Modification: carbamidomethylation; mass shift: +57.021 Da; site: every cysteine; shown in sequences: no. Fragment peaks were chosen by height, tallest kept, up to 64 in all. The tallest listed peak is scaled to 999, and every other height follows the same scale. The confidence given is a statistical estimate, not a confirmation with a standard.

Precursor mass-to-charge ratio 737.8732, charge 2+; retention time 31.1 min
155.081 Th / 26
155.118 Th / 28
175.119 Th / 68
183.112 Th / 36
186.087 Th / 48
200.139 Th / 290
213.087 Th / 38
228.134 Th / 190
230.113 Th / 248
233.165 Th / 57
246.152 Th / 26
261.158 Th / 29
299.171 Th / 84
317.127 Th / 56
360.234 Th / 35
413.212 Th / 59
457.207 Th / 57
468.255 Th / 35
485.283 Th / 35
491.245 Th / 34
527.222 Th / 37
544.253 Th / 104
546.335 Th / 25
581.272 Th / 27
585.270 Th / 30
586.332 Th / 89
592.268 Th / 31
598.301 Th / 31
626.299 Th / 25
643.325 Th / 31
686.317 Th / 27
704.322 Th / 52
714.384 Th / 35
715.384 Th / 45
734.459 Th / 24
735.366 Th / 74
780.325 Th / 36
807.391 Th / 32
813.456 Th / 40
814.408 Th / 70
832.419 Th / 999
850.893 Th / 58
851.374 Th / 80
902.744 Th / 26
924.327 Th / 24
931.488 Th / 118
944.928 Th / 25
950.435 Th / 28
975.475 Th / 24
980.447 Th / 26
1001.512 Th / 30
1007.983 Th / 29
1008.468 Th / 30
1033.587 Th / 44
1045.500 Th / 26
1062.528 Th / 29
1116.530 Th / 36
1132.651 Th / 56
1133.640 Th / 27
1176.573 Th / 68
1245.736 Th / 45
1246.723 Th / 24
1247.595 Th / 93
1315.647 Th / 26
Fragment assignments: 491.245 = y4+; 735.366 = y6+; 832.419 = y7+; 931.488 = y8+; 1062.528 = y9+; 1176.573 = y10+; 228.134 = b2+; 299.171 = b3+; 413.212 = b4+; 544.253 = b5+; 643.325 = b6+; 814.408 = y7-H2O+; 1045.500 = y9-NH3+; 527.222 = b5-NH3+; 626.299 = b6-NH3+; 200.139 = a2+; 186.087 = int AN; 230.113 = int QT; 317.127 = int ANM; 457.207 = int PPFD; 585.270 = int PPFDQ; 686.317 = int PPFDQT
Peptide call: NIANMVPPFDQTK (0.99)
Elemental formula: C65H103N17O20S; Calculated mass: 1473.7286 Da; Intensity explained: 63%; Protein match: Carbonic anhydrase (LOC104249330, A0A1U7YXZ6); Protein positions: 133-145; Neutral mass: 1473.732 Da; Stretches of unproven order: N1-I2, P8-F9, D10-K13

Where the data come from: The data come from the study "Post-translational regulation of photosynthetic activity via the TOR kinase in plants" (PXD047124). The sample material stems from Nicotiana benthamiana. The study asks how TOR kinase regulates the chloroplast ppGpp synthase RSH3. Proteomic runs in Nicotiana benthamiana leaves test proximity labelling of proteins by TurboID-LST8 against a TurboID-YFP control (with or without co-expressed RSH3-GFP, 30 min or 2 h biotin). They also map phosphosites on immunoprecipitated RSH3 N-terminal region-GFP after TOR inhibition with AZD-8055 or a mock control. Sample details: material: leaf; treatment: vehicle (DMSO). The protease here was trypsin. Data were collected with HCD fragmentation on Q Exactive.